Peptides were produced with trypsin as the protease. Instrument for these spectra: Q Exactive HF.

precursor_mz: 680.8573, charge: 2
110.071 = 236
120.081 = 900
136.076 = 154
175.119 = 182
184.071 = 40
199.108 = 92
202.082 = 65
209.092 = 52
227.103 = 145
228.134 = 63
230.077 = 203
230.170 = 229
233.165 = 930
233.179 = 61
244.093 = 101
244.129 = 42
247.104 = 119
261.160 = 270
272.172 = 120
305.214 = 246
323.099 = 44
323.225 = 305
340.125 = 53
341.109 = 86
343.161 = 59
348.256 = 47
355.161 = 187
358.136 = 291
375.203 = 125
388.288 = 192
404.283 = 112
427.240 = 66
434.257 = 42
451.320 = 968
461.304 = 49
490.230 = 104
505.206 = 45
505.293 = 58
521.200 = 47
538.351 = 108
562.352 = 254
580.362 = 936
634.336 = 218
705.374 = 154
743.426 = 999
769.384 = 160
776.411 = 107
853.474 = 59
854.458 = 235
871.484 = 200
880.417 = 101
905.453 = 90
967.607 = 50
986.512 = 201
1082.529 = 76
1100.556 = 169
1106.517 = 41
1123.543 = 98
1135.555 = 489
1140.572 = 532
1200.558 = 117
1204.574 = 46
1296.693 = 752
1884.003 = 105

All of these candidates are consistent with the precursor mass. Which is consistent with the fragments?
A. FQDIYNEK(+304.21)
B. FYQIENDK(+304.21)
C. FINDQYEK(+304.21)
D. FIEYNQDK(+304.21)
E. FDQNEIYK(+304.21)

Selected: C, FINDQYEK(+304.21).

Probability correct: 99%
Ion assignments: F immonium at 120.081, Y immonium at 136.076, int ND-CO at 202.082, int IN at 228.134, int ND at 230.077, a2 at 233.165, int DQ at 244.093, b2 at 261.160, tag ion at 305.214, int IND at 343.161, int NDQ at 358.136, b3 at 375.203, y4-H2O++ at 427.240, y1 at 451.320, b4 at 490.230, int NDQY at 521.200, y2-H2O at 562.352, y2 at 580.362, y3 at 743.426, y4-H2O at 853.474, y4-NH3 at 854.458, y4 at 871.484, y5 at 986.512, y6 at 1100.556